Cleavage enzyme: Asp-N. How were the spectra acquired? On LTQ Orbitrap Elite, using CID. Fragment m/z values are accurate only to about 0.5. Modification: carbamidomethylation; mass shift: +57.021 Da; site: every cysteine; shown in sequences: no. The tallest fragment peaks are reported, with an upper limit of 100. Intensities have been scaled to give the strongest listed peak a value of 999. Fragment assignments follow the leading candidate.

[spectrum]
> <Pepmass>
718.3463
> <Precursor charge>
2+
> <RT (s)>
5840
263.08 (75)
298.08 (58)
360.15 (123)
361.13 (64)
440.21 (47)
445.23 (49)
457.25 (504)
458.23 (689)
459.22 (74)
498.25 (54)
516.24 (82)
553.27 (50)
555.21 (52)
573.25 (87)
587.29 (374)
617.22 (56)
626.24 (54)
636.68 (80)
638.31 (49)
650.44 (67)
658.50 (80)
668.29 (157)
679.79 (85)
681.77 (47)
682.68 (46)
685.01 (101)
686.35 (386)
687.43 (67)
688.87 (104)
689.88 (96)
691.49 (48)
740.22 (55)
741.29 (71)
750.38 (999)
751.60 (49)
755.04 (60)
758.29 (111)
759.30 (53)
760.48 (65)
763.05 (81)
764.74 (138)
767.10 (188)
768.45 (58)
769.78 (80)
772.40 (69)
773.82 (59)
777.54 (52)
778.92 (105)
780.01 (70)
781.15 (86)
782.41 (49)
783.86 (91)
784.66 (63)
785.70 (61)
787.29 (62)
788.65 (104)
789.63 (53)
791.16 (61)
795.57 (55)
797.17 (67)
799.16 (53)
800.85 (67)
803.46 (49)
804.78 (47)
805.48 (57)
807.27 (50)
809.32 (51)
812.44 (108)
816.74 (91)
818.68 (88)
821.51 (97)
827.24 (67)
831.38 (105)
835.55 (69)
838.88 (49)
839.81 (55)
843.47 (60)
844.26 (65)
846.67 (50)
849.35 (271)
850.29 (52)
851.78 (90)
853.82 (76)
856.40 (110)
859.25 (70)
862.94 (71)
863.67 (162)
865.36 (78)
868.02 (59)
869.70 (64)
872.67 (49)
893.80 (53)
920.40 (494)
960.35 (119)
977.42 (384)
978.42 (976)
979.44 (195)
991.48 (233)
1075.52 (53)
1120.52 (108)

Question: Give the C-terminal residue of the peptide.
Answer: Arginine, symbol R.

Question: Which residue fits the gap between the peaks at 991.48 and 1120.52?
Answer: Subtraction gives 129.04, which matches the residue mass of glutamate (E) (129.04).

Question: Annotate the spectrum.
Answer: y5 (750.38) | b9 (978.42) | y3 (458.23) | y7 (920.40) | b7 (686.35) | y4 (587.29) | b8 (849.35) | y8 (991.48) | b9 isotope (979.44) | b7-H2O (668.29) | b9-H2O (960.35) | y9 (1120.52) | b8-H2O (831.38) | b6 (573.25) | b5 (516.24) | y3 isotope (459.22) | b7 isotope (687.43) | b3-H2O (298.08) | b5-H2O (498.25) | b10 (1075.52) | b6-H2O (555.21) | b8 isotope (850.29) | b4 (445.23) | y3-H2O (440.21)

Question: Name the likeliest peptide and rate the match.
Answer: DSIEAGIYEPWR - 99%

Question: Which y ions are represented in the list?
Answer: y3, y4, y5, y7, y8 and y9.

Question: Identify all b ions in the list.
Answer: b4, b5, b6, b7, b8, b9 and b10.

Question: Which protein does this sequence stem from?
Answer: Vacuolar transporter chaperone complex subunit 2 (vtc2, O13718), residues 5 to 16.